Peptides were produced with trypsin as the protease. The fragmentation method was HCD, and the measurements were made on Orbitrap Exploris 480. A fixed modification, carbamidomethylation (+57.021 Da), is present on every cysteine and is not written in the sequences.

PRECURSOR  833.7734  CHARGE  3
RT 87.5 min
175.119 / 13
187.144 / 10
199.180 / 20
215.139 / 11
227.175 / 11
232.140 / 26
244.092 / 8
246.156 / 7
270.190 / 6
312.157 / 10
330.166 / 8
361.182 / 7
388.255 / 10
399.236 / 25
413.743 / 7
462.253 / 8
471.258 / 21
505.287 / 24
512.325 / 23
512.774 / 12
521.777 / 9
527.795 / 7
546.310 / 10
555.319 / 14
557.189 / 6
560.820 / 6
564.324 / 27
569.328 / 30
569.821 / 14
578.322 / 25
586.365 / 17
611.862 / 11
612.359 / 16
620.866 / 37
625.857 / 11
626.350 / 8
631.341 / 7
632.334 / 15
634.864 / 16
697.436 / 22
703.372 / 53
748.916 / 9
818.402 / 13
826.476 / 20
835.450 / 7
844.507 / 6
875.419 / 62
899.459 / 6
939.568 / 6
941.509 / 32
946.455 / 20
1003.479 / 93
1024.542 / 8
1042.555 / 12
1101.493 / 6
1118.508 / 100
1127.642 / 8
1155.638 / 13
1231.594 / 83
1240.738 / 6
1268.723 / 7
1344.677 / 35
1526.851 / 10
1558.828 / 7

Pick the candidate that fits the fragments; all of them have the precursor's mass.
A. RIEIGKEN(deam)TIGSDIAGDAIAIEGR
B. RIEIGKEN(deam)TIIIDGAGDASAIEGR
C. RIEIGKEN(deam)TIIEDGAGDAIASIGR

RIEIGKEN(deam)TIIIDGAGDASAIEGR, labeled B.

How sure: secure
Peak assignments: 175.119 (y(1)), 187.144 (internal-TI-CO), 199.180 (internal-II-CO), 215.139 (internal-TI), 227.175 (internal-II), 232.140 (y(2)), 244.092 (internal-DGA), 270.190 (b(2)), 312.157 (internal-N(deam)TI-H2O), 330.166 (internal-N(deam)TI), 361.182 (y(3)), 399.236 (b(3)), 413.743 (b(7)²⁺), 462.253 (b(8)-H2O²⁺), 471.258 (b(8)²⁺), 512.325 (b(4)), 512.774 (b(9)-H2O²⁺), 521.777 (b(9)²⁺), 578.322 (b(10)²⁺), 625.857 (b(11)-H2O²⁺), 626.350 (b(11)-NH3²⁺), 632.334 (y(6)), 634.864 (b(11)²⁺), 697.436 (b(6)), 703.372 (y(7)), 748.916 (b(13)²⁺), 818.402 (y(8)), 826.476 (b(7)), 875.419 (y(9)), 941.509 (b(8)), 946.455 (y(10)), 1003.479 (y(11)), 1024.542 (b(9)-H2O), 1042.555 (b(9)), 1101.493 (y(12)-NH3), 1118.508 (y(12)), 1127.642 (a(10)), 1155.638 (b(10)), 1231.594 (y(13)), 1268.723 (b(11)), 1344.677 (y(14)), 1558.828 (y(16))